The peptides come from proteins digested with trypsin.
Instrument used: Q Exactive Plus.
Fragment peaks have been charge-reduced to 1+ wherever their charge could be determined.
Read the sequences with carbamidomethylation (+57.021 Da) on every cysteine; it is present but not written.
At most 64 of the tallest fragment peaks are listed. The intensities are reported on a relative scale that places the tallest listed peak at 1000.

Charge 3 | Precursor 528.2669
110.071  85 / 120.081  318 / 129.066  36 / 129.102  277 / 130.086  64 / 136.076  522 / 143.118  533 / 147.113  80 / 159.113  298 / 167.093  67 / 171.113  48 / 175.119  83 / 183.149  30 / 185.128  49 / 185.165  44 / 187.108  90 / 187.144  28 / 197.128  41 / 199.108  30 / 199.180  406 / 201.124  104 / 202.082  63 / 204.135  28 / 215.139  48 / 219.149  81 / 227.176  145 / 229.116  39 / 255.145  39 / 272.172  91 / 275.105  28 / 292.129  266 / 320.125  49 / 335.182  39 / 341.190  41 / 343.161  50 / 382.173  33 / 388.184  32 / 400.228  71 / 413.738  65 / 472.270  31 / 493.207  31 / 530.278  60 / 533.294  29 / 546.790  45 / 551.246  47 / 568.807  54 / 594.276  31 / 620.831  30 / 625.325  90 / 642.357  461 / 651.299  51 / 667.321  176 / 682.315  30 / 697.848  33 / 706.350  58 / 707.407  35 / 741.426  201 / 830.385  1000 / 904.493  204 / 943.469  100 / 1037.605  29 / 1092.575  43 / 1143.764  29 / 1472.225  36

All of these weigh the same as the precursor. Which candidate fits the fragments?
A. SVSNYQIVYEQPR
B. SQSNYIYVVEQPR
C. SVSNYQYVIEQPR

C, i.e. SVSNYQYVIEQPR.

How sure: 0.99
Ion assignments:
175.119  y1
272.172  y2
400.228  y3
642.357  y5
741.426  y6
904.493  y7
187.108  b2
388.184  b4
551.246  b5
255.145  y2-NH3
625.325  y5-NH3
159.113  a2
493.207  int. SNYQ
136.076  immonium Y